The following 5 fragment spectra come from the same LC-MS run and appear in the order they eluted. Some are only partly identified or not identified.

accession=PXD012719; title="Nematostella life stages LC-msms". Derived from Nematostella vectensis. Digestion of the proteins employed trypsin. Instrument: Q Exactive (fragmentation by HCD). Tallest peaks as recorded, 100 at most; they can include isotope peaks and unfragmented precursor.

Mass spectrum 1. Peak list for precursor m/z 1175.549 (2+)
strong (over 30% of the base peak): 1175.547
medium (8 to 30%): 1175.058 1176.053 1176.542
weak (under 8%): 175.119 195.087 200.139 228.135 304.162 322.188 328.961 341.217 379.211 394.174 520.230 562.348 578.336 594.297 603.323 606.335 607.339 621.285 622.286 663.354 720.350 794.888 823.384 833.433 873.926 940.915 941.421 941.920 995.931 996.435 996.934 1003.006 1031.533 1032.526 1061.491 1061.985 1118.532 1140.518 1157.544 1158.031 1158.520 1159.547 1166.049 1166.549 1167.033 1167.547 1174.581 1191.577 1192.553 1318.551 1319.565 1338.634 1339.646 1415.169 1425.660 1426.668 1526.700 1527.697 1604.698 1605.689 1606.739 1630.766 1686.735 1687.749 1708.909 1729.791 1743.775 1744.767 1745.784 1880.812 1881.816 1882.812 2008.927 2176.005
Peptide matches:
- NLLQHGC(+57.02)TSFC(+57.02)PTLVTSEER with an M+1 precursor [very high, 99%]
Molecular formula: C98H157N29O34S2
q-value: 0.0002
Annotation: 175.119 (y1), 195.087 (HG internal), 200.139 (a2), 228.135 (b2), 304.162 (y2), 341.217 (b3), 520.230 (y4), 578.336 (a5), 606.335 (b5), 607.339 (b5 iso1), 621.285 (y5), 622.286 (y5 iso1), 663.354 (b6), 720.350 (y6), 823.384 (b7), 833.433 (y7), 940.915 (y16^2), 941.421 (y16^2 iso1), 941.920 (y16^2 iso2), 995.931 (y17-H2O^2), 996.435 (y17-NH3^2), 996.934 (y17-NH3^2 iso1), 1031.533 (y9), 1061.491 (y18^2), 1061.985 (y18^2 iso1), 1140.518 (b10-H2O), 1158.520 (b10), 1166.049 (precursor-H2O^2), 1166.549 (precursor-NH3^2), 1191.577 (y10), 1318.551 (b11), 1319.565 (b11 iso1), 1338.634 (y11), 1339.646 (y11 iso1), 1425.660 (y12), 1426.668 (y12 iso1), 1526.700 (y13), 1527.697 (y13 iso1), 1686.735 (y14), 1687.749 (y14 iso1), 1743.775 (y15), 1744.767 (y15 iso1), 1745.784 (y15 iso2), 1880.812 (y16), 1881.816 (y16 iso1), 1882.812 (y16 iso2)

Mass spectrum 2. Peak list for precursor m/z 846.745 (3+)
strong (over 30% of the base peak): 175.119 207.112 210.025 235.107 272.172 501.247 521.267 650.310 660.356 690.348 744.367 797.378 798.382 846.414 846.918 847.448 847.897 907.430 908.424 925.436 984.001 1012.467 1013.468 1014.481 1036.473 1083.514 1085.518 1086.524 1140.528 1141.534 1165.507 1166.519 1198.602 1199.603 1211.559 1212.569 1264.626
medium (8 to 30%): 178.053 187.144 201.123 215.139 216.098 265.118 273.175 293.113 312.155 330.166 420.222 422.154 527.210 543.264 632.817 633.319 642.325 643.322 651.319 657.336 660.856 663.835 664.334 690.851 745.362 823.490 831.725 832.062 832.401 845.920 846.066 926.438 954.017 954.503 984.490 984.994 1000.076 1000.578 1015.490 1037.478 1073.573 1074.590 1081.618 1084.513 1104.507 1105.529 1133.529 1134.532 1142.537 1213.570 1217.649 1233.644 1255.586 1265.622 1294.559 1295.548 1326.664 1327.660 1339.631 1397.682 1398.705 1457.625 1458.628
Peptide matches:
- LSELDNRADALQAGASQFETSASR with an M+1 precursor [very high, 99%]
Molecular formula: C104H169N33O41
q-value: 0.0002
Annotation: 175.119 (y1), 201.123 (b2), 216.098 (SQ internal), 312.155 (b3-H2O), 330.166 (b3), 420.222 (y4), 521.267 (y5), 543.264 (b10^2), 650.310 (y6), 651.319 (y6 iso1), 663.835 (b12^2), 664.334 (b12^2 iso1), 690.348 (b13-H2O^2), 690.851 (b13-H2O^2 iso1), 797.378 (y7), 798.382 (y7 iso1), 846.414 (precursor^3), 907.430 (y8-H2O), 925.436 (y8), 926.438 (y8 iso1), 1012.467 (y9), 1013.468 (y9 iso1), 1083.514 (y10), 1084.513 (y10 iso1), 1085.518 (b10), 1086.524 (b10 iso1), 1140.528 (y11), 1141.534 (y11 iso1), 1142.537 (y11 iso2), 1198.602 (b11), 1199.603 (b11 iso1), 1211.559 (y12), 1212.569 (y12 iso1), 1213.570 (y12 iso2), 1326.664 (b12), 1327.660 (b12 iso1), 1339.631 (y13)

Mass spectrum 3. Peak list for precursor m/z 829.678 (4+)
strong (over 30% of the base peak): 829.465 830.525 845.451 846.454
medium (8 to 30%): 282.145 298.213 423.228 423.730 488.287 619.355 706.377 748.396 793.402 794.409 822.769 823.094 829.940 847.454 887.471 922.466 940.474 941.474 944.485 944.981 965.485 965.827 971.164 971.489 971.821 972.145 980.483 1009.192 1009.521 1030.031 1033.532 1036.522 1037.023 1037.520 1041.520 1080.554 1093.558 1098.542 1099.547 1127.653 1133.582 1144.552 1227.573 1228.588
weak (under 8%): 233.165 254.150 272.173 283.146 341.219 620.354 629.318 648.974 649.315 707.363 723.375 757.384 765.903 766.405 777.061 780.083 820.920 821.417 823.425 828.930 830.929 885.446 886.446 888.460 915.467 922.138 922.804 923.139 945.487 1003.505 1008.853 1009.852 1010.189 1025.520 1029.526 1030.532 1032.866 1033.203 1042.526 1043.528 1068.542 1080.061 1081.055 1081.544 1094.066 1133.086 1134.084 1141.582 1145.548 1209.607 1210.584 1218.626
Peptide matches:
- (+43.01)-LAIFSDKFQTGLDLEFNKM(+15.99)NVPESFLPR [very low, 35%]
- LAIFSDKFQTGLDLEFNK(+43.01)M(+15.99)NVPESFLPR [very low, 5%]
Annotation (top candidate): 272.173 (y2), 341.219 (b3), 423.228 (y7^2), 423.730 (y7^2 iso1), 488.287 (b4), 619.355 (y5), 620.354 (y5 iso1), 748.396 (y6), 845.451 (y7), 846.454 (y7 iso1), 847.454 (y7 iso2), 1041.520 (y9-NH3), 1042.526 (y9-NH3 iso1), 1043.528 (y9-NH3 iso2), 1093.558 (b9)

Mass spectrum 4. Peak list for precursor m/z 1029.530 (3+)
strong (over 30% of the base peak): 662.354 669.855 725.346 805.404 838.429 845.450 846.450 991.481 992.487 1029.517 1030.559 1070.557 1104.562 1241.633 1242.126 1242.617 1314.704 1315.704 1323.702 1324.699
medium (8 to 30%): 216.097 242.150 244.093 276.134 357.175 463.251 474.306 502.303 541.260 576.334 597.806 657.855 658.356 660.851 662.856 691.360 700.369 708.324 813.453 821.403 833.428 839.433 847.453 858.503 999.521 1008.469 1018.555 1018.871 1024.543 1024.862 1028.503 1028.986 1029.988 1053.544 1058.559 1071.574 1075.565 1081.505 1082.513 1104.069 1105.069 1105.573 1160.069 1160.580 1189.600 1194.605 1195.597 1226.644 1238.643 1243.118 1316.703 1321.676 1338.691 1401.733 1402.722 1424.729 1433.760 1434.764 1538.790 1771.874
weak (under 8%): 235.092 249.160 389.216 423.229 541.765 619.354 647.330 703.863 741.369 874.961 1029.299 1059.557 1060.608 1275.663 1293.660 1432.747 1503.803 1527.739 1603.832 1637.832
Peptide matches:
- AGLFLKPSGFGYNETTSPLLWNDLSQTK with an M+2 precursor [high, 95%]
Molecular formula: C142H214N34O43
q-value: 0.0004
Annotation: 242.150 (b3), 389.216 (b4), 463.251 (y4), 474.306 (a5), 502.303 (b5), 576.334 (y5), 657.855 (y11^2), 658.356 (y11^2 iso1), 691.360 (y6), 741.369 (b14^2), 805.404 (y7), 991.481 (y8), 992.487 (y8 iso1), 1058.559 (b11-NH3), 1059.557 (b11-NH3 iso1), 1104.562 (y9), 1105.573 (y9 iso1), 1238.643 (b12), 1314.704 (y11), 1315.704 (y11 iso1), 1316.703 (y11 iso2), 1401.733 (y12), 1603.832 (y14)

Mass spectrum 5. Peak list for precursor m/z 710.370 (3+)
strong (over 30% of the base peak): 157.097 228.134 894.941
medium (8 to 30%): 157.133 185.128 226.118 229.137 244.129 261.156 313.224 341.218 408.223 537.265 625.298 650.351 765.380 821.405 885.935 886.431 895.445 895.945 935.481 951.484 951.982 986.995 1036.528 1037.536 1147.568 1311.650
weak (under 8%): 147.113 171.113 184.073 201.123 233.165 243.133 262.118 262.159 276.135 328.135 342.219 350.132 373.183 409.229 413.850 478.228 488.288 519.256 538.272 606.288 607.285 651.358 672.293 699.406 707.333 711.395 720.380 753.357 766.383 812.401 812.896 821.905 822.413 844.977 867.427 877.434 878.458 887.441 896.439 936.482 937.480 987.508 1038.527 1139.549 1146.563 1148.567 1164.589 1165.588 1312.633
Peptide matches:
- (+43.01)-LAIFSDKFQTGLDLEFNK [high, 90%]
Molecular formula: C98H149N23O30
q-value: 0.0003
Annotation: 147.113 (y1), 157.097 (b1), 157.133 (AI-CO internal), 171.113 (GL internal), 185.128 (AI internal), 228.134 (b2), 229.137 (b2 iso1), 243.133 (LE internal), 244.129 (y2-NH3), 261.156 (y2), 262.118 (FN internal), 262.159 (y2 iso1), 276.135 (FQ internal), 313.224 (a3), 341.218 (b3), 342.219 (b3 iso1), 350.132 (FSD internal), 408.223 (y3), 409.229 (y3 iso1), 478.228 (FSDK internal), 488.288 (b4), 519.256 (y4-H2O), 537.265 (y4), 538.272 (y4 iso1), 650.351 (y5), 651.358 (y5 iso1), 720.380 (y12^2), 765.380 (y6), 766.383 (y6 iso1), 812.401 (y14-H2O^2), 812.896 (y14-H2O^2 iso1), 821.405 (y14^2), 821.905 (y14^2 iso1), 822.413 (y14^2 iso2), 878.458 (y7), 885.935 (y15-H2O^2), 886.431 (y15-NH3^2), 894.941 (y15^2), 895.445 (y15^2 iso1), 895.945 (y15^2 iso2), 896.439 (y15^2 iso3), 935.481 (y8), 936.482 (y8 iso1), 937.480 (y8 iso2), 951.484 (y16^2), 951.982 (y16^2 iso1), 986.995 (y17^2), 1036.528 (y9), 1037.536 (y9 iso1), 1146.563 (y10-H2O), 1147.568 (y10-NH3), 1148.567 (y10-NH3 iso1), 1164.589 (y10), 1165.588 (y10 iso1), 1311.650 (y11)